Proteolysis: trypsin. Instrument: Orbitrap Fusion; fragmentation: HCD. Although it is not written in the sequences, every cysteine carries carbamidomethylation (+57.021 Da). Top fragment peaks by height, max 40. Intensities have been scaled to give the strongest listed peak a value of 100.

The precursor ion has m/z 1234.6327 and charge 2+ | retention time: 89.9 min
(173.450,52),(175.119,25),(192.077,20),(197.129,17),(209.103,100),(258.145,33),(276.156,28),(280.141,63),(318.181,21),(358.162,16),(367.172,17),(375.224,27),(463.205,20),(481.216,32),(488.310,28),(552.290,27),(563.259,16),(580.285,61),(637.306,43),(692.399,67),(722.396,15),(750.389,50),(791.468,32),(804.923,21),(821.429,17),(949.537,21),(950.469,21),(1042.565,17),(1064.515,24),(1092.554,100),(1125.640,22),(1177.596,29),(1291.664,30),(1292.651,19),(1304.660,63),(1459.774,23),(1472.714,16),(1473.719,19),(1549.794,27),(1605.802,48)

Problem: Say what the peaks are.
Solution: 209.10 is b2; 692.40 is y6; 280.14 is b3; 580.29 is b6; 750.39 is b8; 637.31 is b7; 258.15 is y2-H2O; 481.22 is b5; 791.47 is y7; 1291.66 is y13; 1177.60 is b12; 276.16 is y2; 488.31 is y4; 375.22 is y3; 552.29 is a6; 1064.52 is b11; 950.47 is b10; 318.18 is internal-GFL; 949.54 is y9; 463.21 is b5-H2O; 367.17 is b4; 821.43 is b9; 563.26 is b6-NH3; 722.40 is a8

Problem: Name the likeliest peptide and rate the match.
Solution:
- AHASNVGIAENIGNGNSAVGFLVEK (near certain)

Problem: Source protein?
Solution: Phosphoglycerate kinase (pgk, Q8RFN7), residues 156 to 180.

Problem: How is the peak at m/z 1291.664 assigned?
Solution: m/z 1291.664 is identified as y13, representing the last 13 residues (GNGNSAVGFLVEK), charge 1+.

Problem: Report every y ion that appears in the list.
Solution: y2, y3, y4, y6, y7, y9 and y13.